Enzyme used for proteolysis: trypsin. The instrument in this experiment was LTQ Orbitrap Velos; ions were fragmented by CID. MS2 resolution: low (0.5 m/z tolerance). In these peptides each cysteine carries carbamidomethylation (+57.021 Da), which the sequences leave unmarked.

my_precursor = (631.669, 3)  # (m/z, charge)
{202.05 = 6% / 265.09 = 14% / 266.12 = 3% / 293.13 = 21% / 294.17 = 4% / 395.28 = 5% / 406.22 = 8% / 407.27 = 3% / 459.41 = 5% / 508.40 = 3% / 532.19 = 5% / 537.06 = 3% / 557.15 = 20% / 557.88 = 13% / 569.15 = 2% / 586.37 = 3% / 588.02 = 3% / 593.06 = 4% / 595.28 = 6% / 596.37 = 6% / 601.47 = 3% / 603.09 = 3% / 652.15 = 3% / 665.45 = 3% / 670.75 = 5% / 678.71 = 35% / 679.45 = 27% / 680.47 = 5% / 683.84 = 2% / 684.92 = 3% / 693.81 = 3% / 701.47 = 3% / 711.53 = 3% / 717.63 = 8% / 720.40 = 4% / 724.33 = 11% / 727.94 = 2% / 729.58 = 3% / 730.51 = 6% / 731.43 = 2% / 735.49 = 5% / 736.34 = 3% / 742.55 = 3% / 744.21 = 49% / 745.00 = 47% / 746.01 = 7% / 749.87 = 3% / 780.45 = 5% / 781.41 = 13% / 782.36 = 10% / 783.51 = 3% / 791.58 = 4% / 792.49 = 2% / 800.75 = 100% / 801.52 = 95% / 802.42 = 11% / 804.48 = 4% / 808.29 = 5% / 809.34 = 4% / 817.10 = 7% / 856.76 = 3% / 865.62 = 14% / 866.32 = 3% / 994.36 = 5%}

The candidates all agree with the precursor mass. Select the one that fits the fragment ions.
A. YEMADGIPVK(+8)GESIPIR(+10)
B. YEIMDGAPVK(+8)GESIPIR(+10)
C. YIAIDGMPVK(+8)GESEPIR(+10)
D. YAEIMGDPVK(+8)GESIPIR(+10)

B, namely YEIMDGAPVK(+8)GESIPIR(+10).

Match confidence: very strong, 99%
Annotation: {"265.09": "a2", "293.13": "b2", "395.28": "y3", "406.22": "b3", "407.27": "b3 isotope", "459.41": "y8^2+", "508.40": "y4", "557.15": "b10^2+ or y10^2+", "595.28": "y5", "678.71": "y13^2+", "724.33": "y6", "744.21": "y14^2+", "749.87": "b14^2+", "780.45": "b7", "781.41": "y7", "800.75": "y15^2+", "865.62": "y16^2+"}